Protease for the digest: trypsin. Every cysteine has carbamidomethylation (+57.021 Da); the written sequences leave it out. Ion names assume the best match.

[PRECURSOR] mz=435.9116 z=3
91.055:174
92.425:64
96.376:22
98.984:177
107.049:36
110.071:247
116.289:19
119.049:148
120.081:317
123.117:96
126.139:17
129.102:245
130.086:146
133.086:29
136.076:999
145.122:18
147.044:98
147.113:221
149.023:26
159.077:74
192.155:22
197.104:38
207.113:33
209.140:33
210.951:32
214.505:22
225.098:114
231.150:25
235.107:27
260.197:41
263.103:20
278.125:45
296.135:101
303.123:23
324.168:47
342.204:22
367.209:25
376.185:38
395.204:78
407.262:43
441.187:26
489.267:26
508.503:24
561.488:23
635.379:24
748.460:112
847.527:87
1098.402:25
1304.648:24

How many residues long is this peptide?
A total of 11 residues.

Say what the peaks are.
- 147.113: y1 +K
- 260.197: y2 +L
- 407.262: y3 +F
- 635.379: y5 +LD
- 748.460: y6 +L
- 847.527: y7 +V
- 235.107: b2 +YA
- 129.102: y1-H2O
- 130.086: y1-NH3
- 441.187: b4-H2O
- 207.113: a2
- 159.077: AS internal
- 197.104: SH-CO internal
- 225.098: SH internal
- 263.103: DF internal
- 278.125: ASH-H2O internal
- 296.135: ASH internal
- 324.168: SHV internal
- 342.204: LLD internal
- 376.185: LDF internal
- 395.204: ASHV internal
- 489.267: LLDF internal
- 110.071: imm(H)
- 120.081: imm(F)
- 136.076: imm(Y)

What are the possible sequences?
YASHVLLDFLK, confident

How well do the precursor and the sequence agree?
That is an error of +0.1 ppm, since the calculated m/z is 435.9116.

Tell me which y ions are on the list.
y1, y2, y3, y5, y6 and y7.

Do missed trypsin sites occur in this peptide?
It has none.

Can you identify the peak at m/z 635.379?
m/z: 635.379 | Ion: y5 | Description: the last 5 residues (LDFLK), charge 1+